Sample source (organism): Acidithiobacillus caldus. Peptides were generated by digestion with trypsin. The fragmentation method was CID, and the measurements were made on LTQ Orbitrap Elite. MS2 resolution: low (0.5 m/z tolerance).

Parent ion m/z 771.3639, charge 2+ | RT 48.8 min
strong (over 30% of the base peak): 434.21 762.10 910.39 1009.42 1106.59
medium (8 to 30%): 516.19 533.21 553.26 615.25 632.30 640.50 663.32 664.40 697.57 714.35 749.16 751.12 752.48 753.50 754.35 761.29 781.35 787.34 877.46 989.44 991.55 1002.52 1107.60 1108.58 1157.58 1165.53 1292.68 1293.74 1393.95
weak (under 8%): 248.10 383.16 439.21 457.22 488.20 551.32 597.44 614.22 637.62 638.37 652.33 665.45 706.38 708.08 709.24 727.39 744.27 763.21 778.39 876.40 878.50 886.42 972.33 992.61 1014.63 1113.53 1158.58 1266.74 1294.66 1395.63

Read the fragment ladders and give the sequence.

Charge 2+ and m/z 771.3639 put the neutral mass of the precursor at 1540.713 Da.

y series, read from the C-terminus, beginning at water plus a proton (19.018):
y? 439.21: +420.19 = an open gap
y? 553.26: +114.05 = N
y? 652.33: +99.07 = V
y? 781.35: +129.02 = E
y? 910.39: +129.04 = E
y? 1009.42: +99.03 = V
y? 1165.53: +156.11 = possibly R, or G + V (order not shown)
Last y ion to whole peptide (MH+): 376.19 = an open gap

From a start of one proton (1.007), the b ions read from the N-terminal end:
b? 434.21: +433.20 = an open gap
b? 533.21: +99.00 = V
b? 632.30: +99.09 = V
b? 761.29: +128.99 = E
b? 989.44: +228.15 = possibly D + L/I, or E + V, or M + P, or N + N (order not shown)
b? 1266.74: +277.30 = possibly N + Y (order not shown)
b? 1395.63: +128.89 = E
Going from the last b ion to the whole peptide (MH+ minus water): 128.08 = K/Q

b 434.21 plus y 1165.53 differs from the neutral mass plus two protons by 57.01 = G
b 1266.74 plus y 439.21 differs from the neutral mass plus two protons by 163.22 = Y

Together the steps give (376.19 Da)GVVEEVNYE(K/Q), with each open stretch written as its mass.

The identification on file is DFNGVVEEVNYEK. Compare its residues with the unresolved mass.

Gap 376.19 -> DFN (376.138)
Calculated mass 1540.705 Da; observed 1540.713 Da.

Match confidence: 99%
Fragment ions: 434.21 b4; 439.21 y3; 516.19 b5-NH3; 533.21 b5; 553.26 y4; 614.22 b6-H2O; 615.25 b6-NH3; 632.30 b6; 640.50 y11++; 652.33 y5; 744.27 b7-NH3; 761.29 b7; 762.10 parent-H2O++; 781.35 y6; 910.39 y7; 972.33 b9-NH3; 989.44 b9; 991.55 y8-H2O; 992.61 y8-H2O isotope; 1009.42 y8; 1165.53 y10; 1266.74 b11; 1395.63 b12